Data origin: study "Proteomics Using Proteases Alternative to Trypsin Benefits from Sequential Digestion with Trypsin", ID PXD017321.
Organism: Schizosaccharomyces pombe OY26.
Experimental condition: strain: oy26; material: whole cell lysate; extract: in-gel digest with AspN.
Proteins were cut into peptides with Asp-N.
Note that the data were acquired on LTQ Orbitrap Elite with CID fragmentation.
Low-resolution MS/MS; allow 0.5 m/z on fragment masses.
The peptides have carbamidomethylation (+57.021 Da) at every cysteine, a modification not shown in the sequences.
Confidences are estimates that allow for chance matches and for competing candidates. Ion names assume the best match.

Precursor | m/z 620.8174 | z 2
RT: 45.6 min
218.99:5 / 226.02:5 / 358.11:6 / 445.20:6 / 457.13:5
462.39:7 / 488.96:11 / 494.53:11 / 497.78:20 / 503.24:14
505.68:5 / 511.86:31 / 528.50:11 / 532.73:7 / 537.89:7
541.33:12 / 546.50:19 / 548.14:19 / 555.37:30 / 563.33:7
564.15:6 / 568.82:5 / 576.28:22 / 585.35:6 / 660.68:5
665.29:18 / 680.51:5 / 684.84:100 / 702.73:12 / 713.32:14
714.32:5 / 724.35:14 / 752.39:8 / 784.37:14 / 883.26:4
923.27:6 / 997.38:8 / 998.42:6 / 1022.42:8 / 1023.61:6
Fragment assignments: 218.99: y2 +SL, 576.28: y6, 713.32: y7 +H, 784.37: y8 +A, 997.38: y10 +NV, 563.33: y11++ +K, 358.11: b3 +DKN, 457.13: b4 +V, 665.29: b6 +AH, 752.39: b7 +S, 923.27: b9 +GN, 1022.42: b10 +V, 511.86: b10++, 555.37: b11++ +S, 226.02: b2-H2O, 724.35: a7, 714.32: y7 isotope, 998.42: y10 isotope, 1023.61: b10 isotope
Top candidate: DKNVAHSGNVSL
How sure: firm, 99%
Other possibilities: none found
Mods: none
Chemical formula: C51H85N17O19
Precursor error: -0.4 ppm
Explained intensity: 43%
From protein: Large ribosomal subunit protein uL11A (rpl1201, P0CT83)
Location: 95-106
Residues the ladder does not order: G8-N9